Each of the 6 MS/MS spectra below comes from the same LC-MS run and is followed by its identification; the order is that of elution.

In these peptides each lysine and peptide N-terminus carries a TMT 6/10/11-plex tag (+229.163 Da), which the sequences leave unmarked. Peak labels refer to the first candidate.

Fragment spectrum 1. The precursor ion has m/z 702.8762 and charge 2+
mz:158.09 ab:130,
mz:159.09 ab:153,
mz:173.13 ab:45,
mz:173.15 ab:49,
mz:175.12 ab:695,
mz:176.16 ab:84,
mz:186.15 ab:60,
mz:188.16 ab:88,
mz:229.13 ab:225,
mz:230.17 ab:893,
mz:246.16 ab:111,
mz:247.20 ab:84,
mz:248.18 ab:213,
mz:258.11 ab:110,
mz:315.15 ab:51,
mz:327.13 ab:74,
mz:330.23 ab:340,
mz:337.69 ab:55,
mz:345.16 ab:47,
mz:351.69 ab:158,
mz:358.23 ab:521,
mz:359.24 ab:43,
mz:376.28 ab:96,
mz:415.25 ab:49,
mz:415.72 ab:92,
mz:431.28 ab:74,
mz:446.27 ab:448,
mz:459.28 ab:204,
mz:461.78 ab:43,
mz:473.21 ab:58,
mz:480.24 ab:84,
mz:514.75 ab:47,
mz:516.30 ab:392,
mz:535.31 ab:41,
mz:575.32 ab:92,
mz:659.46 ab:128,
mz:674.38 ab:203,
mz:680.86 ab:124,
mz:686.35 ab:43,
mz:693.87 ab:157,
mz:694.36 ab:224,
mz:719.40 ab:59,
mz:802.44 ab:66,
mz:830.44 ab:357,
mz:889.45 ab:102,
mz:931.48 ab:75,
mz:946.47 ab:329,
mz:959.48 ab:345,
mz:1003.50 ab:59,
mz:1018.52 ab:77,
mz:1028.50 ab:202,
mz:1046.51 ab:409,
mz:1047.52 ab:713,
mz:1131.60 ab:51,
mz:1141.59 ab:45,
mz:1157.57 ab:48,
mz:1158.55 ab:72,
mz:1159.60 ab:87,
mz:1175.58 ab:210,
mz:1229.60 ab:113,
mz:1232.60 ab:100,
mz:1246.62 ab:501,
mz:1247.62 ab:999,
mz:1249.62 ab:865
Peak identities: 175.12 y1 | 246.16 y2 | 359.24 y3 | 446.27 y4 | 575.32 y5 | 889.45 y7 | 946.47 y8 | 1047.52 y9 | 358.23 b1 | 459.28 b2 | 516.30 b3 | 830.44 b5 | 959.48 b6 | 1046.51 b7 | 1159.60 b8 | 158.09 y1-NH3 | 229.13 y2-NH3 | 686.35 y6-NH3 | 1028.50 b7-H2O | 1141.59 b8-H2O | 330.23 a1 | 431.28 a2 | 802.44 a5 | 931.48 a6 | 1018.52 a7 | 1131.60 a8 | 693.87 prec-H2O^2 | 694.36 prec-NH3^2 | 258.11 int. QE | 315.15 int. WQ | 345.16 int. TGW | 473.21 int. TGWQ | 159.09 Imm-W | 230.17 whole tag
Potential peptides: {"QTGWQESIAR": "near certain"}

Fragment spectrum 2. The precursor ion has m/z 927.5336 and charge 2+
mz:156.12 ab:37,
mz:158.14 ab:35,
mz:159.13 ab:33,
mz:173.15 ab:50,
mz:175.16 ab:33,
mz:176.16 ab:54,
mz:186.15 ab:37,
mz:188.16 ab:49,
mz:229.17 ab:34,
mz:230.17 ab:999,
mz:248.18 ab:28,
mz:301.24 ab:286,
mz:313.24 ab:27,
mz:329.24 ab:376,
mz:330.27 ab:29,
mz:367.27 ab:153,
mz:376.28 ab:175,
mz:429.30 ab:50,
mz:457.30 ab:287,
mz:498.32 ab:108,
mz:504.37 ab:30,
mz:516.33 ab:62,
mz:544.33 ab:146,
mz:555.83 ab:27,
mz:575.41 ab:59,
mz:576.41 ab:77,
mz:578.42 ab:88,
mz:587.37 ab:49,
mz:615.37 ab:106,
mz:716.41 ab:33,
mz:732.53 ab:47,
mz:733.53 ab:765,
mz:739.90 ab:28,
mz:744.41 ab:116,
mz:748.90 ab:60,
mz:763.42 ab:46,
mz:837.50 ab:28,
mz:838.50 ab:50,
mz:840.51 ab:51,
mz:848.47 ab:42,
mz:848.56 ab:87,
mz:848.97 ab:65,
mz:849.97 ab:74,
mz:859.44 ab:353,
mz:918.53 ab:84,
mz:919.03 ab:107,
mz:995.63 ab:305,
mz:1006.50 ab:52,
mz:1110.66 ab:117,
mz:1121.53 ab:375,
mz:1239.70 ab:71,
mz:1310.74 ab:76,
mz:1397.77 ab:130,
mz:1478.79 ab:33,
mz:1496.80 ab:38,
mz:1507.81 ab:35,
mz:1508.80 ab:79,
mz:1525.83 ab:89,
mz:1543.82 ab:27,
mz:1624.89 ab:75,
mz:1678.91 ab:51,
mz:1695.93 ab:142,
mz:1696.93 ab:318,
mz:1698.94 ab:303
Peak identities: 376.28 y1 | 733.53 y2 | 848.56 y3 | 995.63 y4 | 1110.66 y5 | 555.83 y5^2 | 1239.70 y6 | 1310.74 y7 | 1397.77 y8 | 1525.83 y9 | 763.42 y9^2 | 329.24 b1 | 457.30 b2 | 544.33 b3 | 615.37 b4 | 744.41 b5 | 859.44 b6 | 1006.50 b7 | 1121.53 b8 | 1478.79 b9 | 739.90 b9^2 | 1507.81 y9-H2O | 1508.80 y9-NH3 | 301.24 a1 | 429.30 a2 | 516.33 a3 | 587.37 a4 | 716.41 a5 | 918.53 prec-H2O^2 | 919.03 prec-NH3^2 | 230.17 whole tag
Potential peptides: {"VQSAEDFDKK": "near certain"}

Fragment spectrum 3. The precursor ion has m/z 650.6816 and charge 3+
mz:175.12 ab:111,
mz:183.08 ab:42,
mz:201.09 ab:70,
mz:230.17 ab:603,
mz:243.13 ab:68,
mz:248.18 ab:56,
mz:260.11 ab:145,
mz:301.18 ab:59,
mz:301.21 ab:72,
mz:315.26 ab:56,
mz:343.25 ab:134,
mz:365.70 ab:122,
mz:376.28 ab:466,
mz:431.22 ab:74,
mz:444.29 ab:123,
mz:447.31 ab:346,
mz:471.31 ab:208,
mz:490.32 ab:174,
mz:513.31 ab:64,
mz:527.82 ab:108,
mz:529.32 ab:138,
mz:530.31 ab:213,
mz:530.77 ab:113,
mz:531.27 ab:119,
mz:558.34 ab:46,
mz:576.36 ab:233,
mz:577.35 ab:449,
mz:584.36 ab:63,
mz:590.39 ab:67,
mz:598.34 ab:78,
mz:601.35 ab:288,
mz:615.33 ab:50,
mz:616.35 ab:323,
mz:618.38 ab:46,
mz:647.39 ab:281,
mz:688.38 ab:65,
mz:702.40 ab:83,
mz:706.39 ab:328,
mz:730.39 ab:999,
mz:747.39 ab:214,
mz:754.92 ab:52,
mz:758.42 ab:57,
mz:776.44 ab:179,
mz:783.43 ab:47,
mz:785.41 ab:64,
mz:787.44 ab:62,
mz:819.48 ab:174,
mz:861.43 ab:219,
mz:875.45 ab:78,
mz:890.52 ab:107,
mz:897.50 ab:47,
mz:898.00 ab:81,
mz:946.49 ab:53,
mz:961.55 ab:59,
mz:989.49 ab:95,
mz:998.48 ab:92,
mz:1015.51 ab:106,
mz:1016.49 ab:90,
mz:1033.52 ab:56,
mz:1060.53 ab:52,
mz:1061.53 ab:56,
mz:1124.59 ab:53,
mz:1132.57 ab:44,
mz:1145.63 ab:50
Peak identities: 376.28 y1 | 490.32 y2 | 577.35 y3 | 706.39 y4 | 819.48 y5 | 890.52 y6 | 961.55 y7 | 301.21 b1 | 530.31 b3 | 601.35 b4 | 730.39 b5 | 861.43 b6 | 989.49 b7 | 1060.53 b8 | 688.38 y4-H2O | 702.40 a5 | 183.08 int. AE-H2O | 201.09 int. AE | 243.13 int. LE | 260.11 int. MQ | 230.17 whole tag | 1061.53 b8+i
Potential peptides: {"ATQAEMQAALESNK": "near certain"}

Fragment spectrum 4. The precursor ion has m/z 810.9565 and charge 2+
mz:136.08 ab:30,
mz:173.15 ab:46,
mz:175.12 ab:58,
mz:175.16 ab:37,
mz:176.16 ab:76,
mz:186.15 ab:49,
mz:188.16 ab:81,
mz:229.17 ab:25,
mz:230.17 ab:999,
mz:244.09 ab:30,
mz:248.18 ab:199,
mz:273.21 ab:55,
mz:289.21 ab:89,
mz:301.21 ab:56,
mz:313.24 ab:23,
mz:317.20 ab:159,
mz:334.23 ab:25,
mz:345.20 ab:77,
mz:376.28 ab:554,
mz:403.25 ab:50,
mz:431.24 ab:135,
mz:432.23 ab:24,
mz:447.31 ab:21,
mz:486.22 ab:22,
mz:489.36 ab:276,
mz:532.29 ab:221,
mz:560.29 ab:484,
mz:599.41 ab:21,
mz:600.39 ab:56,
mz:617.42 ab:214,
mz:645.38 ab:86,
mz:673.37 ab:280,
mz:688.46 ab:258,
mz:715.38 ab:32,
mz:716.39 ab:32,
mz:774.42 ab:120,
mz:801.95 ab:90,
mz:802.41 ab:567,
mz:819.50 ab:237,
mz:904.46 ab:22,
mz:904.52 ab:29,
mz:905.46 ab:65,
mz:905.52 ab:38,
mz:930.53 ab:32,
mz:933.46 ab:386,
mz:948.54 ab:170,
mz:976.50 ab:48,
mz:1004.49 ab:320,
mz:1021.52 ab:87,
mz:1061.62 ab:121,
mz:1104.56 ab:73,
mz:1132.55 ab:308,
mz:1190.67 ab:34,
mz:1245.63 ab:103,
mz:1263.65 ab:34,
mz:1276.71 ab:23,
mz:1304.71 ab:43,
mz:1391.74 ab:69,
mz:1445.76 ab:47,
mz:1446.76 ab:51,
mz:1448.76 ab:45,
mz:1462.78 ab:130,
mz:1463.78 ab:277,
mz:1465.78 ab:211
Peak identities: 376.28 y1 | 489.36 y2 | 617.42 y3 | 688.46 y4 | 819.50 y5 | 948.54 y6 | 1061.62 y7 | 1190.67 y8 | 1304.71 y9 | 317.20 b1 | 431.24 b2 | 560.29 b3 | 673.37 b4 | 802.41 b5 | 933.46 b6 | 1004.49 b7 | 1132.55 b8 | 1245.63 b9 | 599.41 y3-H2O | 600.39 y3-NH3 | 930.53 y6-H2O | 289.21 a1 | 403.25 a2 | 532.29 a3 | 645.38 a4 | 774.42 a5 | 905.46 a6 | 976.50 a7 | 1104.56 a8 | 801.95 prec-H2O^2 | 244.09 int. NE | 486.22 int. NELE | 230.17 whole tag
Potential peptides: {"SNELEMAQLK": "near certain"}

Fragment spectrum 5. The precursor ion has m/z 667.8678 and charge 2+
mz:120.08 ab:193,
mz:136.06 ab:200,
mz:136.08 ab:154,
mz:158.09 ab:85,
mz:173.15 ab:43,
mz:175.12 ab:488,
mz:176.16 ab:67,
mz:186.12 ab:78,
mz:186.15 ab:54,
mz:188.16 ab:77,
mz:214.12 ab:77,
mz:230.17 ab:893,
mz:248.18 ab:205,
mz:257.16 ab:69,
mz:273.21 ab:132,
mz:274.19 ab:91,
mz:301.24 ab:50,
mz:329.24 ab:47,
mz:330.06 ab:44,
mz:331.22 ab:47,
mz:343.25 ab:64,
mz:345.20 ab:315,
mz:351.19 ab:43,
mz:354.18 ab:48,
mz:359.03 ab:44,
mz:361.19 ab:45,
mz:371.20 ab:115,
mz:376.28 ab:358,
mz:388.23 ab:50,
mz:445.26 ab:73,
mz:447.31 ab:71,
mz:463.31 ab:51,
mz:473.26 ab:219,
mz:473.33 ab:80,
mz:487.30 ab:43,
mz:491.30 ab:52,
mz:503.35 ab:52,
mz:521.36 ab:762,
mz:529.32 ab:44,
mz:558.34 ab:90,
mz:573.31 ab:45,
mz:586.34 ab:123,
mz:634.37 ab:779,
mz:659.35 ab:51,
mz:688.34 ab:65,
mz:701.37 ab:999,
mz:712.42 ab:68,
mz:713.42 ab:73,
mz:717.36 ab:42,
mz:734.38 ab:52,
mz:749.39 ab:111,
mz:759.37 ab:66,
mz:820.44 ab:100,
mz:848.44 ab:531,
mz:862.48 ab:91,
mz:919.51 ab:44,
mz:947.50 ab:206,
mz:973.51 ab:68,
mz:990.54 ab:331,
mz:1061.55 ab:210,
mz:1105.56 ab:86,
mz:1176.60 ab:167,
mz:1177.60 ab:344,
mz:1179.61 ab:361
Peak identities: 175.12 y1 | 274.19 y2 | 388.23 y3 | 487.30 y4 | 634.37 y5 | 749.39 y6 | 862.48 y7 | 990.54 y8 | 345.20 b1 | 473.26 b2 | 586.34 b3 | 701.37 b4 | 848.44 b5 | 947.50 b6 | 1061.55 b7 | 158.09 y1-NH3 | 257.16 y2-NH3 | 371.20 y3-NH3 | 973.51 y8-NH3 | 445.26 a2 | 558.34 a3 | 820.44 a5 | 919.51 a6 | 659.35 prec-NH3^2 | 186.12 int. VN-CO | 214.12 int. VN | 361.19 int. FVN | 120.08 Imm-F | 230.17 whole tag
Potential peptides: {"DQLDFVNVR": "near certain"}

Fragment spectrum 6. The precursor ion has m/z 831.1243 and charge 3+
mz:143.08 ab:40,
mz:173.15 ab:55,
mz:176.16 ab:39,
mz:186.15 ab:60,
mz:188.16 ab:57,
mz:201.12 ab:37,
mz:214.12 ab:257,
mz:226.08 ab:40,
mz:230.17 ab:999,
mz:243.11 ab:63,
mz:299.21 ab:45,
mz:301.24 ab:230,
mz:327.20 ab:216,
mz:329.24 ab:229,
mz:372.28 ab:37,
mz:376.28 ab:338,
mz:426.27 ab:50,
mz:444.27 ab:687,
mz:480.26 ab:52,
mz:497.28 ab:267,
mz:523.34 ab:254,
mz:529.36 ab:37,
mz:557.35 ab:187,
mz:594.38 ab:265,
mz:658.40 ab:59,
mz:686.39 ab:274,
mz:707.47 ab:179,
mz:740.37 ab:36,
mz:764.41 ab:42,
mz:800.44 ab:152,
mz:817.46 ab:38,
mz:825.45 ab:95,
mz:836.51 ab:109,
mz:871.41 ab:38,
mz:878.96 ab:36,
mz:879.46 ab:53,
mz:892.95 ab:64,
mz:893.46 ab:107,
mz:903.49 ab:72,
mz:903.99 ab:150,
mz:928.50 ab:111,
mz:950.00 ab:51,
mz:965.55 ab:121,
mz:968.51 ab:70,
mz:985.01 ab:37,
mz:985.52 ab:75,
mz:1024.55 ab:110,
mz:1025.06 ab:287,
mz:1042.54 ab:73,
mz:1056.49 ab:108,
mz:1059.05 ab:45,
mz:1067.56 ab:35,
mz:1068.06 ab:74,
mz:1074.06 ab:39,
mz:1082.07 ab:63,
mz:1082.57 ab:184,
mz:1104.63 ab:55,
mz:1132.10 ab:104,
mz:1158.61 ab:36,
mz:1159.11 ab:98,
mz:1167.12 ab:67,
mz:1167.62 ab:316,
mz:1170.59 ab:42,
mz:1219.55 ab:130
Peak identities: 376.28 y1 | 523.34 y2 | 594.38 y3 | 707.47 y4 | 836.51 y5 | 965.55 y6 | 903.49 y13^2 | 1024.55 y15^2 | 1082.07 y16^2 | 329.24 b1 | 444.27 b2 | 557.35 b3 | 686.39 b4 | 800.44 b5 | 928.50 b6 | 1042.54 b7 | 1170.59 b8 | 892.95 b13^2 | 985.01 b15^2 | 1104.63 y7-NH3 | 301.24 a1 | 529.36 a3 | 658.40 a4 | 825.45 prec-NH3^3 | 201.12 int. SL | 243.11 int. NQ | 230.17 whole tag | 893.46 b13^2+i | 903.99 y13^2+i | 985.52 b15^2+i
Potential peptides: {"VDLENQNQSLREELAFK": "near certain"}

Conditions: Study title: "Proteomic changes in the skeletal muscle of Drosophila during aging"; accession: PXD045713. Sample organism: Drosophila melanogaster. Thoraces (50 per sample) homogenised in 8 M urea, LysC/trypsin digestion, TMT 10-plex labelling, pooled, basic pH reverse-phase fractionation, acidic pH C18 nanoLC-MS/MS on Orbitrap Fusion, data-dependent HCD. Sample details: run type: fraction series; strain: w1118; material: thorax (skeletal muscle), male; mixed conditions: age 1 week and 8 weeks; fraction: 13. Digestion was done with trypsin. Fragmentation: HCD; instrument: Orbitrap Fusion.